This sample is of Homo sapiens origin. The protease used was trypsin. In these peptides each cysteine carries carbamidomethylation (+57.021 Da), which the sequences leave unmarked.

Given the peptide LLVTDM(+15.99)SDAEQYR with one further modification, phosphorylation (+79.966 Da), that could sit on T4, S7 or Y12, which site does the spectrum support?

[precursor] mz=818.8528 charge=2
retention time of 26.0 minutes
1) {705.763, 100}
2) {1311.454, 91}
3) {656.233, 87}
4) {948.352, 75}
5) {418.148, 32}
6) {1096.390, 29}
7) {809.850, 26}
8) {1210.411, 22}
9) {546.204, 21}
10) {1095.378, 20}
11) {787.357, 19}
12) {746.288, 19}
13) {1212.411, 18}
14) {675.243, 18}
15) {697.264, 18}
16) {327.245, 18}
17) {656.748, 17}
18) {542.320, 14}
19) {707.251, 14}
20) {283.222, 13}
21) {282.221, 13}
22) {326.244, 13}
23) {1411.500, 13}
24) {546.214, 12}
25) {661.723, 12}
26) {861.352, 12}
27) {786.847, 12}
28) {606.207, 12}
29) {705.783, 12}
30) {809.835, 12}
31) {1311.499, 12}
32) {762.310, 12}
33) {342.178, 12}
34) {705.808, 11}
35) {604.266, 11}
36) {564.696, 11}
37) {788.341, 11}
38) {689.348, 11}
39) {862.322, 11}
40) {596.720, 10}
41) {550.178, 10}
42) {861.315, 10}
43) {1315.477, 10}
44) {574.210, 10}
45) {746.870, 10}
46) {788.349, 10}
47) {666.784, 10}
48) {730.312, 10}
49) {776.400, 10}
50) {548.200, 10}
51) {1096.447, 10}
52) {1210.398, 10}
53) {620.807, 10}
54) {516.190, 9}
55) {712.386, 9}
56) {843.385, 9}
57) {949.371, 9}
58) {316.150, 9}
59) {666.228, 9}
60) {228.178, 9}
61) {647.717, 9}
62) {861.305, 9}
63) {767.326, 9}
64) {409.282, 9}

The modification sits at Y12, so the peptide is LLVTDM(+15.99)SDAEQY(+79.97)R. The ion evidence from y2 at 418.148, y3 at 546.204 and y5 at 746.288 matches a modified Y12 and not a modification on S7. The ions y2 at 418.148, y7 at 948.352 and y9 at 1210.411 fit Y12 and not T4.

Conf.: firm, 99%
Fragment annotation:
418.15,y2 +Y(+79.97)R
546.20,y3 +Q
675.24,y4 +E
746.29,y5 +A
861.32,y6 +D
948.35,y7 +S
1095.38,y8 +M(+15.99)
548.20,y8++
1210.41,y9 +D
1311.45,y10 +T
656.23,y10++
705.76,y11++ +V
762.31,y12++ +L
326.24,b3 +LLV
542.32,b5 +TD
689.35,b6 +M(+15.99)
776.40,b7 +S
647.72,y10-NH3++
697.26,y11-NH3++
730.31,y12-CH4SO++
409.28,b4-H2O
712.39,b7-CH4SO
786.85,p-CH4SO++
809.85,p-H2O++
316.15,int. VTD
862.32,y6 iso1